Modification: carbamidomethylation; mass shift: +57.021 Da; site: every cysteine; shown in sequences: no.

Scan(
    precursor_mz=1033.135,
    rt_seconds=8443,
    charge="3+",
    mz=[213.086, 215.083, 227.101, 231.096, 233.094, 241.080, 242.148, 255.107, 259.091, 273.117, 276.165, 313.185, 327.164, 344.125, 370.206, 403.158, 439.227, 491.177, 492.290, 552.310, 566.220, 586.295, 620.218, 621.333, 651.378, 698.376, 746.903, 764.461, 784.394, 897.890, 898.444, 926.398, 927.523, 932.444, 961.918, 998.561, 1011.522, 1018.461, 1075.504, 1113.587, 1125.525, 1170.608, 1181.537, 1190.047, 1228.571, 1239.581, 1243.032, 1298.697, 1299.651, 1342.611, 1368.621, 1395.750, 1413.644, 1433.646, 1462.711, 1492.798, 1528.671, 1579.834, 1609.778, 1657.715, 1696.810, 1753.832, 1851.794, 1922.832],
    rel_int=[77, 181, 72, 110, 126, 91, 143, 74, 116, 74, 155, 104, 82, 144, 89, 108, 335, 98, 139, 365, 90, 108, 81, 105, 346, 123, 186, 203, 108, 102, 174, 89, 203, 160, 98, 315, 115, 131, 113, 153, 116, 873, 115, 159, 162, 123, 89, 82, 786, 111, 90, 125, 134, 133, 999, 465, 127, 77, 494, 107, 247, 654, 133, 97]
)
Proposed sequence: MTEEEVETLLAGHEDANGCINYEAFVR
Posterior probability: 0.99
Bond coverage: 19 of 26
Species: Sparus aurata
Measured neutral mass: 3096.383 Da
Marked peaks:
| m/z | ion |
|---|---|
| 215.08 | b2-H2O |
| 1228.57 | y10 |
| 1190.05 | y21^2 |
| 344.13 | b3-H2O |
| 242.15 | int. LAG |
| 492.29 | y4 |
| 1413.64 | y12 |
| 1851.79 | y16 |
| 1018.46 | y18^2 |
| 1528.67 | y13 |
| 233.09 | b2 |
| 1239.58 | y22^2 |
| 1125.53 | y20^2 |
| 1011.52 | y8 |
| 1181.54 | y21-NH3^2 |
| 1342.61 | y11 |
| 784.39 | y6 |
| 1657.72 | y14 |
| 621.33 | y5 |
| 897.89 | y15^2 |
| 491.18 | b4 |
| 961.92 | y17^2 |
| 1922.83 | y17 |
| 1368.62 | y24^2 |
| 926.40 | y16^2 |
| 620.22 | b5 |

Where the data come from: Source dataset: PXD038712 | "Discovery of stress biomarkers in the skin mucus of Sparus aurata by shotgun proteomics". The material is from Sparus aurata. Experimental condition: material: skin mucus; treatment: hypoxia. Digestion enzyme: trypsin. The data come from Q Exactive.